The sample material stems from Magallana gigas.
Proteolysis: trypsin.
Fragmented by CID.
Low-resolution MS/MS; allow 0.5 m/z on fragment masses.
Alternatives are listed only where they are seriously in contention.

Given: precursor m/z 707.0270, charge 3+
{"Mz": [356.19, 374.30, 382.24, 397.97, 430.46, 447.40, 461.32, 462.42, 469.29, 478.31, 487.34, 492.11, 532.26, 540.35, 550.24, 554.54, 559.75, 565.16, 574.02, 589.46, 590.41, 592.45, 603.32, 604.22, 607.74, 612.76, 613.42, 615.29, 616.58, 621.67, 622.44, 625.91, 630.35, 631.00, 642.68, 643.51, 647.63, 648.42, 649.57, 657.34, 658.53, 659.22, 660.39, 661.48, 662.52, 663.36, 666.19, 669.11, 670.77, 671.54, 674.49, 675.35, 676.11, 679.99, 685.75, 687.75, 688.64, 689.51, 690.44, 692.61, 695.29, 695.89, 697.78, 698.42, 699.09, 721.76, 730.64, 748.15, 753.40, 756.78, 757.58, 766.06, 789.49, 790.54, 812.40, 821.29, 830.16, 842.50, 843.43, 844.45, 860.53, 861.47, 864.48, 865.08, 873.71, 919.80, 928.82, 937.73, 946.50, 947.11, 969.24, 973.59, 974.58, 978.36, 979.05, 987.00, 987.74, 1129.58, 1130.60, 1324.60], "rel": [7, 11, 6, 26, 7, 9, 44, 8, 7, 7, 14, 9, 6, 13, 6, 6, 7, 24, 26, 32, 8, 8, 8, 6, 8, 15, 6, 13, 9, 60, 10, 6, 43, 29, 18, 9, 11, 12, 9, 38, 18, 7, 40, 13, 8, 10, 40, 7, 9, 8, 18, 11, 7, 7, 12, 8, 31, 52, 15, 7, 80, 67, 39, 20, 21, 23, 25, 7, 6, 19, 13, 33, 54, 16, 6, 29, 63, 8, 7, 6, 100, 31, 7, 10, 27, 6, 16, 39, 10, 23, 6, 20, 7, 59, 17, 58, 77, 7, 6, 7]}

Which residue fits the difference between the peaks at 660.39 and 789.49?
With a residue mass of 129.04, glutamate (E) matches the gap of 129.10.

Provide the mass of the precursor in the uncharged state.
Applying (m/z − 1.00728) × 3 yields 2118.059 Da.

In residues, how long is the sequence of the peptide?
Residue count: 21.

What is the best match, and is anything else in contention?
QVGDSKSASSAQIAEAQSQVK, 0.99

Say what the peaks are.
m/z 374.30: y3
m/z 382.24: b4-H2O
m/z 461.32: y4
m/z 462.42: y4 M+1
m/z 469.29: b5-H2O
m/z 487.34: b5 or y9²⁺
m/z 574.02: b12²⁺
m/z 589.46: y5
m/z 590.41: y5 M+1
m/z 615.29: b6
m/z 630.35: y12²⁺ or b13²⁺
m/z 660.39: y6
m/z 661.48: y6 M+1
m/z 666.19: b14²⁺
m/z 730.64: b15²⁺
m/z 766.06: b16²⁺
m/z 789.49: y7
m/z 790.54: y7 M+1
m/z 830.16: b17²⁺
m/z 860.53: y8 or b9
m/z 864.48: b18-H2O²⁺
m/z 873.71: b18²⁺
m/z 937.73: b19²⁺
m/z 946.50: y19²⁺
m/z 973.59: y9
m/z 974.58: y9 M+1
m/z 987.00: b20²⁺
m/z 1129.58: b12-NH3

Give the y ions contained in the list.
y3, y4, y5, y6, y7, y9 and y19.

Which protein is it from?
Ribosome-binding protein 1 (CGI_10004563, K1PHS4), residues 767 to 787 (not unique: other genes encoding it, 4).